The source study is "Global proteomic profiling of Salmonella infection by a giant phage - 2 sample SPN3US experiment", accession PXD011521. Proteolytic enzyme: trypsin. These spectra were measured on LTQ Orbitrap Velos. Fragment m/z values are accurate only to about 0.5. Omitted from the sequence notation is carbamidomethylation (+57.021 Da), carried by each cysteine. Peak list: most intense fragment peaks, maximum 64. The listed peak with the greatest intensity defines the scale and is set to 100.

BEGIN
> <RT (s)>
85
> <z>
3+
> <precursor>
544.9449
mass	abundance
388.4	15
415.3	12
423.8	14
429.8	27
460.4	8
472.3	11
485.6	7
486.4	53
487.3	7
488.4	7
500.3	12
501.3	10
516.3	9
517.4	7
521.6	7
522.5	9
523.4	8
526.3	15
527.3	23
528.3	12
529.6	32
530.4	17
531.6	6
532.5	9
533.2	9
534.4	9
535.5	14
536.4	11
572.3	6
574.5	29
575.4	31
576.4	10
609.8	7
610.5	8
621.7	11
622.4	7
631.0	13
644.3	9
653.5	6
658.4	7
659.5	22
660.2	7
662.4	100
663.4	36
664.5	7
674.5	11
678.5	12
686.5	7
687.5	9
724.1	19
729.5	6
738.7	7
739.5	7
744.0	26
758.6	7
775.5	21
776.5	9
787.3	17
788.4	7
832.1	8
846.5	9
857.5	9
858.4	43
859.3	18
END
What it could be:
1. ADVQ[Deamidated]GSVEAISDSLLK	95%
Modified residues: deamidation on Q4
Formula: C69H117N17O28
Monoisotopic mass: 1631.8254 Da
Mass error: -7.7 ppm
Explained intensity: 58%
Backbone bonds with an ion: 12 of 15
Stretches of unproven order: A1-D2, G5-V7
Annotated peaks:
388.4: y7^2
423.8: y8^2
429.8: b9^2
460.4: y4
486.4: b10^2
488.4: y9^2
529.6: b11^2
575.4: y5
576.4: y5 isotope
609.8: y12^2
631.0: b13^2
658.4: b7
662.4: y6
663.4: y6 isotope
674.5: y13^2
687.5: b14^2
724.1: y14^2
744.0: b15^2
775.5: y7
776.5: y7 isotope
787.3: b8
788.4: b8 isotope
846.5: y8
858.4: b9
859.3: b9 isotope